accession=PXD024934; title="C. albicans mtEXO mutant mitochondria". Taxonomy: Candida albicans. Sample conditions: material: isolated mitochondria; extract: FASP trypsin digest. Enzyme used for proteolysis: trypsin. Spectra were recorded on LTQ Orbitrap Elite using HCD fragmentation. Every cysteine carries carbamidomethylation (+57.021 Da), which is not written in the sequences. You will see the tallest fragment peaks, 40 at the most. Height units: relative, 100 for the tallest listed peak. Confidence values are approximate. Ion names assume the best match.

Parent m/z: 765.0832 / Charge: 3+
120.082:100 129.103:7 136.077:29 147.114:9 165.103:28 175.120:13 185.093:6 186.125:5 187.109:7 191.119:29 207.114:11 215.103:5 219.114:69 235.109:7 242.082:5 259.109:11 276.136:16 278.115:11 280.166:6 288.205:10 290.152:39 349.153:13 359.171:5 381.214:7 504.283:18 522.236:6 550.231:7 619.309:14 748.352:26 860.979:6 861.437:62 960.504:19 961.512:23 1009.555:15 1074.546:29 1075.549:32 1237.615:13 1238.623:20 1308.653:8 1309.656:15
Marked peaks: 120.082: immonium F | 129.103: y1-H2O | 136.077: immonium Y | 147.114: y1 | 259.109: b2-NH3 | 276.136: b2 | 860.979: y16++ | 1009.555: y19++
What it could be:
- FQPSLTILQVGSRPDSSAYVK [toss-up, 60%]
- another sequence or form [toss-up, 40%]
Another precursor seems to contribute: FAAYNVLEDSELR/2 at m/z 763.88, with 175.120: y1 | 219.114: b2 | 288.205: y2 | 290.152: b3 | 619.309: y5 | 748.352: y6 | 861.437: y7 | 960.504: y8 | 1074.546: y9